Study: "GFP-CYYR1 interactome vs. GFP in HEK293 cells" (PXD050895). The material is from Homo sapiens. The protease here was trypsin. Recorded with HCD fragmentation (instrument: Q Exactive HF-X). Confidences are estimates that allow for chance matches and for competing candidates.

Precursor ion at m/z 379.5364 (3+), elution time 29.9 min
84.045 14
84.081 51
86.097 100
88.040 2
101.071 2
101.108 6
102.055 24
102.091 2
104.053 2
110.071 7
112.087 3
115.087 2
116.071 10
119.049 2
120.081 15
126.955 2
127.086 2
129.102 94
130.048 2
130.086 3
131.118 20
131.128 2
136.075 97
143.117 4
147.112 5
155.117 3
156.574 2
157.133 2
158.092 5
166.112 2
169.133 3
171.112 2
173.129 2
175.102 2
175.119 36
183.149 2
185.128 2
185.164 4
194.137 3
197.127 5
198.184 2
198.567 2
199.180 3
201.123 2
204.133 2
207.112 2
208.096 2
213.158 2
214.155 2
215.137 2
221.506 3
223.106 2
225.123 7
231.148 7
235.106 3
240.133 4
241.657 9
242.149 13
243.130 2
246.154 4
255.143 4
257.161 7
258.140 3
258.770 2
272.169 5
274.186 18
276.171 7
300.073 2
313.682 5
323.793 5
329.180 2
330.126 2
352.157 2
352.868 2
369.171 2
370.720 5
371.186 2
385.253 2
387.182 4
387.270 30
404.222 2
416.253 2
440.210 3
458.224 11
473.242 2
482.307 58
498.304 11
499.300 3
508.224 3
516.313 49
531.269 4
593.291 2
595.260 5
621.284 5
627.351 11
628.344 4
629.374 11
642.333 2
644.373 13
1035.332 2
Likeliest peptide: KEEAYELVR (0.99)
Chemical formula: C50H81N13O17; Calculated monoisotopic mass: 1135.5873 Da; Error: +0.0 ppm; Explained intensity: 54%; Backbone bonds with an ion: 7 of 8; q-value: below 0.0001; Source protein: N-alpha-acetyltransferase 15, NatA auxiliary subunit (NAA15, Q9BXJ9); Organism: Homo sapiens; Neutral mass: 1135.587 Da; Order taken from the database: K1-E2
Fragment ions:
84.045 → imm(E-18)
84.081 → imm(K-17)
86.097 → imm(L/I)
101.108 → a1
102.055 → imm(E)
112.087 → imm(R-17)
136.075 → imm(Y)
158.092 → y1-17
175.119 → y1
185.164 → internal-LV-28
194.137 → y3^2+
207.112 → internal-AY-28
213.158 → internal-LV
235.106 → internal-AY
240.133 → b2-18
257.161 → y2-17
258.140 → b2
274.186 → y2
330.126 → internal-EEA
369.171 → b3-18
387.182 → b3
387.270 → y3
440.210 → b4-18
458.224 → b4
498.304 → y4-18
516.313 → y4
593.291 → a5
621.284 → b5